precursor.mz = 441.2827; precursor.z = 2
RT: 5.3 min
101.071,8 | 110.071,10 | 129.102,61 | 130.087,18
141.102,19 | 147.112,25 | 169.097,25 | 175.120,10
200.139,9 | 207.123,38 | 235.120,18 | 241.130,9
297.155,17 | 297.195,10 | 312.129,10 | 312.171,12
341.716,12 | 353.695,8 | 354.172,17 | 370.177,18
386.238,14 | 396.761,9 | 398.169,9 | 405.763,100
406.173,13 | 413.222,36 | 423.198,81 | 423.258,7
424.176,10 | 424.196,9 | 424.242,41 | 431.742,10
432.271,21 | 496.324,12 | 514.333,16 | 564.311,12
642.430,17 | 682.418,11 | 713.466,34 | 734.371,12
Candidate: APAKKPAAK
Confidence in the match: very strong, 99%
Competing matches: nothing close
Modifications: none
Formula: C40H72N12O10
Precursor error: +1.6 ppm
Intensity explained: 43%
Bond coverage: 7 of 8
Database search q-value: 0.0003
Protein: Uncharacterized protein (Amuc_0222, B2UMB6)
Location: 74-82
Organism: Akkermansia muciniphila
Observed mass: 880.551 Da
Order taken from the database: none
Fragment matches: 129.102 -> y1-H2O; 130.087 -> y1-NH3; 141.102 -> a2; 147.112 -> y1; 169.097 -> b2; 200.139 -> y2-H2O; 297.195 -> b6++; 386.238 -> y4; 405.763 -> y8++; 496.324 -> b5; 514.333 -> y5; 642.430 -> y6; 713.466 -> y7

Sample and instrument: Material from Akkermansia muciniphila ATCC BAA-835 was analysed. The sample: strain: MucT (ATCC BAA-835); material: cells; medium: basal medium; treatment: vehicle control; time: 21 h. For digestion, trypsin was used. Run on Orbitrap Exploris 480, fragmented with HCD.